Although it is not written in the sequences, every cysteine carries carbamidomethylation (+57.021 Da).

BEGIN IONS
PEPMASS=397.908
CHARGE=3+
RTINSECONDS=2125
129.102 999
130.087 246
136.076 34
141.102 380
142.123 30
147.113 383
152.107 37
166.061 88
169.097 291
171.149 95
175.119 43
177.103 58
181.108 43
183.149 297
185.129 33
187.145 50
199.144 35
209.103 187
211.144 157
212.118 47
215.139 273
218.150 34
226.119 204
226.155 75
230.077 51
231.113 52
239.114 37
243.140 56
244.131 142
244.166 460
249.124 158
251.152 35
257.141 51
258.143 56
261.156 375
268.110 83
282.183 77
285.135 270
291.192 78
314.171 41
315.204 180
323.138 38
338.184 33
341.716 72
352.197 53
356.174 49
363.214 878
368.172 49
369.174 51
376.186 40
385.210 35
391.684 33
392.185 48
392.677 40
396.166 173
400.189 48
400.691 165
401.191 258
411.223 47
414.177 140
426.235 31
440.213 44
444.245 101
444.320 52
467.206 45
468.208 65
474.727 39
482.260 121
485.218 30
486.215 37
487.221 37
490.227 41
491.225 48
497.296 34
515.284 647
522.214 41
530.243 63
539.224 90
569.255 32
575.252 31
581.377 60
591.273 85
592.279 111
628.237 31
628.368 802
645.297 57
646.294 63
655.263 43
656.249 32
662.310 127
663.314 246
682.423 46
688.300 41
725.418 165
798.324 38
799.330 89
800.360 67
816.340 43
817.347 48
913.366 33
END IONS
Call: VVVNVKDYKK, very low, 25%
Precursor neutral mass: 1190.702 Da
Peak assignments: 129.102 y1-H2O; 130.087 y1-NH3; 136.076 immonium Y; 147.113 y1; 171.149 a2; 199.144 b2; 497.296 y8(2+)
Likely interfering peptide: APLAEAPK (2+), giving 169.097 b2; 244.166 y2; 282.183 b3; 315.204 y3; 444.245 y4; 482.260 b5; 515.284 y5; 628.368 y6; 725.418 y7

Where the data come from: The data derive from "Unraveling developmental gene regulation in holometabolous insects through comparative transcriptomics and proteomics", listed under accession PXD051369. Organism of origin: Bombyx mori. The sample: material: whole animal; time: egg, freshly laid (white); stage: egg. Proteins were cut into peptides with trypsin. Instrument: Orbitrap Exploris 480; fragmentation: HCD.